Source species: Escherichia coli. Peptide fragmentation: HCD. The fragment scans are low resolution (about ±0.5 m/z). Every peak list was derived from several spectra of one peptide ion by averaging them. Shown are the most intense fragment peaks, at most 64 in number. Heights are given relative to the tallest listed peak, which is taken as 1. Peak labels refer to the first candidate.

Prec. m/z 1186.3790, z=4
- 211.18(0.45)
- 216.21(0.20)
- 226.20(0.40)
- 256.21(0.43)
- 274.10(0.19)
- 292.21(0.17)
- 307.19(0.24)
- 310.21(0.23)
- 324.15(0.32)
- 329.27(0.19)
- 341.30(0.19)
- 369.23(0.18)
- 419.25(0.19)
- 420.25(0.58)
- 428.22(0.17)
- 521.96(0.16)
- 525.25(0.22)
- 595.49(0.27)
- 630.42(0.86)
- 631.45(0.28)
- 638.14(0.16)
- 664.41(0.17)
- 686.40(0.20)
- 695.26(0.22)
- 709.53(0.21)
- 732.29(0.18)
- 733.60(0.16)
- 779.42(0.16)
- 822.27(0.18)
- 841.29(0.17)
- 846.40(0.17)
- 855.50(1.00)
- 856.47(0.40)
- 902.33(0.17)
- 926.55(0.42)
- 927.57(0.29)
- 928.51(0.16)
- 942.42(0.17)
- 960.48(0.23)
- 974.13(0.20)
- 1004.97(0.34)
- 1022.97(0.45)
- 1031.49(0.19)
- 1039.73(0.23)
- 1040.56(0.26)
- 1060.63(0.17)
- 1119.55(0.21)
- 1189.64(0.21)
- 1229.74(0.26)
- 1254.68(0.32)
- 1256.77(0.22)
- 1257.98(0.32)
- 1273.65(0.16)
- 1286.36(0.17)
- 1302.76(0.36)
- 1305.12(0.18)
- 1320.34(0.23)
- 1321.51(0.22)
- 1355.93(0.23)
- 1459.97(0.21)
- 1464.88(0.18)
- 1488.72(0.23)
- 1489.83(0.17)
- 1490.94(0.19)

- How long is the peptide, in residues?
  42 residues in total.

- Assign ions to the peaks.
  307.19 is y2, 420.25 is y3, 630.42 is y5, 855.50 is y7, 926.55 is y8, 1039.73 is y9, 1254.68 is y11, 256.21 is b3, 369.23 is b4, 960.48 is b8, 1031.49 is b9, 1189.64 is b11, 595.49 is b11 2+, 1302.76 is b12, 1488.72 is b14, 1119.55 is b20 2+, 1022.97 is b27 3+, 1060.63 is b28 3+, 779.42 is b7-H2O, 1320.34 is b24-H2O 2+, 341.30 is a4, 974.13 is b18 2+ or b26 3+, 631.45 is y5 M+1, 856.47 is y7 M+1, 927.57 is y8 M+1, 1489.83 is b14 M+1

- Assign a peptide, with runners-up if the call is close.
  IAAIYKHYASAISVLTDEKYFQGSFDFLPIVSQIAPQPILC(+57.02)K (firm, 99%)

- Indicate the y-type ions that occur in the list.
  y2, y3, y5, y7, y8, y9 and y11.

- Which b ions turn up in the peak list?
  b3, b4, b8, b9, b11, b12, b14, b20, b27 and b28.

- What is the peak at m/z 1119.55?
  The peak at m/z 1119.55 is b20 2+: the first 20 residues (IAAIYKHYASAISVLTDEKY), charge 2+.

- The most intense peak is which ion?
  The ion at m/z 855.50 is y7, corresponding to the last 7 residues (PQPILCK), charge 1+.